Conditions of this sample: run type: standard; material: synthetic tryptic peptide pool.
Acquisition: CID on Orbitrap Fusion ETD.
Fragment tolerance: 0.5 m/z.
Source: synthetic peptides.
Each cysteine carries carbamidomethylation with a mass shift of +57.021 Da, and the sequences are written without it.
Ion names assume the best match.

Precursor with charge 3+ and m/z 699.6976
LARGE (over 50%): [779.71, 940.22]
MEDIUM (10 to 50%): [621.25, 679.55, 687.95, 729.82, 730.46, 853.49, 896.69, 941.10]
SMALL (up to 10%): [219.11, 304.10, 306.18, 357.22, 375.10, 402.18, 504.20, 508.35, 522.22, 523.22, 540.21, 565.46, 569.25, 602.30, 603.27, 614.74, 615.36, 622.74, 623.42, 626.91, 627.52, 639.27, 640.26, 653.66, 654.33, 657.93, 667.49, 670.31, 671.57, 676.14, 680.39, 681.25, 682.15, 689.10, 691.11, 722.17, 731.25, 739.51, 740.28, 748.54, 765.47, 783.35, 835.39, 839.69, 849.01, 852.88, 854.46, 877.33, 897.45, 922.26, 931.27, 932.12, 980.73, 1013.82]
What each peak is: 402.18 is y(4), 602.30 is y(6), 765.47 is y(7), 565.46 is y(10)^2+, 622.74 is y(11)^2+, 679.55 is y(12)^2+, 729.82 is y(13)^2+, 779.71 is y(14)^2+, 852.88 is y(15)^2+, 940.22 is y(17)^2+, 219.11 is b(2), 540.21 is b(5), 639.27 is b(6), 853.49 is b(8), 375.10 is b(4)-H2O, 522.22 is b(5)-H2O, 621.25 is b(6)-H2O, 835.39 is b(8)-H2O, 657.93 is b(12)-H2O^2+, 896.69 is y(16)^2+ or b(17)-H2O^2+, 523.22 is b(5)-H2O M+1, 603.27 is y(6) M+1, 640.26 is b(6) M+1, 854.46 is b(8) M+1
Leading candidate: AFSSFVTLDNHLYSLGGLR, high
Chemical formula: C96H145N25O28 | Theoretical neutral mass: 2096.0691 Da | Precursor error: +0.9 ppm